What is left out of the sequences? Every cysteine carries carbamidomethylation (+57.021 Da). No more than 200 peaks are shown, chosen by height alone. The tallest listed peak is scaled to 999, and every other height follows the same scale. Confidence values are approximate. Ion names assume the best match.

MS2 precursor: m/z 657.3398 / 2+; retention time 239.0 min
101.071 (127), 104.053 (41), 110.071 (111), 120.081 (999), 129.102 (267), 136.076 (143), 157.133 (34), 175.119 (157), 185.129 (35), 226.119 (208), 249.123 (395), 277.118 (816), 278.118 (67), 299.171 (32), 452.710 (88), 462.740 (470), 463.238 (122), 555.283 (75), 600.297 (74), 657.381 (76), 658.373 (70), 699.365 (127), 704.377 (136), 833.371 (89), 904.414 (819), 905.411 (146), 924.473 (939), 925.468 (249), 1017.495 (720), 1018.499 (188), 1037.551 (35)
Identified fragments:
175.119	y1 +R
600.297	y4 +FFM
699.365	y5 +V
924.473	y7 +PQ
462.740	y7^2
1037.551	y8 +L
277.118	b2 +FE
249.123	a2
226.119	internal PQ
101.071	imm(Q)
104.053	imm(M)
120.081	imm(F)
463.238	y7^2 13C
Ranked matches:
1. FELPQVFFMR, almost certain, 99%
Modified residues: none
Formula: C64H92N14O14S
Theoretical neutral mass: 1312.6638 Da
Matched intensity: 57%
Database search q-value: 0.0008
Protein: Ribonucleoside-diphosphate reductase (nrdA, Q88NM8)
Organism: Pseudomonas putida
Measured neutral mass: 1312.665 Da

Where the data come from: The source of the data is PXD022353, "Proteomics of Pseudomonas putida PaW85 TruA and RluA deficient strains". Organism(s): Pseudomonas putida KT2440. Sample conditions: strain: PaW85 (KT2440 isogenic); material: whole cells; genotype: wild type; medium: M9 glucose + casamino acids; time: mid-log phase. Cleavage enzyme: trypsin. Recorded on LTQ Orbitrap XL.